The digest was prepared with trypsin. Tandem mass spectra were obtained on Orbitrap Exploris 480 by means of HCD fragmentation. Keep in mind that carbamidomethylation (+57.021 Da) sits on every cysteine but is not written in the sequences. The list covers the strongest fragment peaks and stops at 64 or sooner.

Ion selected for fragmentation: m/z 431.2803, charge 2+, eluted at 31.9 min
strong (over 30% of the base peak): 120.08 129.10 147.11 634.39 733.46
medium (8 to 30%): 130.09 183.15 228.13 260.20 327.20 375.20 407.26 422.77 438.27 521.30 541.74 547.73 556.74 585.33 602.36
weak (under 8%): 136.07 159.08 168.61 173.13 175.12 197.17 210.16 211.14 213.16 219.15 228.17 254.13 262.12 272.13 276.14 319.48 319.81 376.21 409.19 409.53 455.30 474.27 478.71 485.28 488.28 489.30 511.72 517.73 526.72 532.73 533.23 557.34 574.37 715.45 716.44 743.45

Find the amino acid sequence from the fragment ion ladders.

The neutral mass of the precursor (m/z 431.2803, 2+) is 860.546 Da.

The y ions, taken from the C-terminus, build up from water plus a proton (19.018):
y1 147.11: +128.09 = K
y2 260.20: +113.09 = L/I
y3 407.26: +147.06 = F
y4 521.30: +114.04 = N
y5 634.39: +113.09 = L/I
y6 733.46: +99.07 = V
Remaining mass between the last y ion and MH+: 128.09 = K

We read the b series from the N-terminus, starting from a proton (1.007):
b2 228.17: +227.16 = possibly K + V
b4 455.30: +227.13 = possibly A + R, or L/I + N, or Q + V
b5 602.36: +147.06 = F
b6 715.45: +113.09 = L/I
End of the b ladder to MH+ - H2O: 128.09 = K

The matching sequence is KVLNFLK, which has a calculated mass of 860.548 Da. These steps cannot tell L from I.

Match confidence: 99%
Identified fragments: 120.08 (imm(F)), 129.10 (y1-H2O), 130.09 (y1-NH3), 147.11 (y1), 210.16 (b2-H2O), 211.14 (b2-NH3), 213.16 (internal VL), 219.15 (b4-H2O(2+)), 228.13 (internal LN), 228.17 (b2), 260.20 (y2), 262.12 (internal NF), 327.20 (internal VLN), 375.20 (internal LNF), 407.26 (y3), 422.77 (precursor-NH3(2+)), 438.27 (b4-NH3), 455.30 (b4), 474.27 (internal VLNF), 488.28 (internal LNFL), 521.30 (y4), 574.37 (a5), 585.33 (b5-NH3), 602.36 (b5), 634.39 (y5), 715.45 (b6), 733.46 (y6)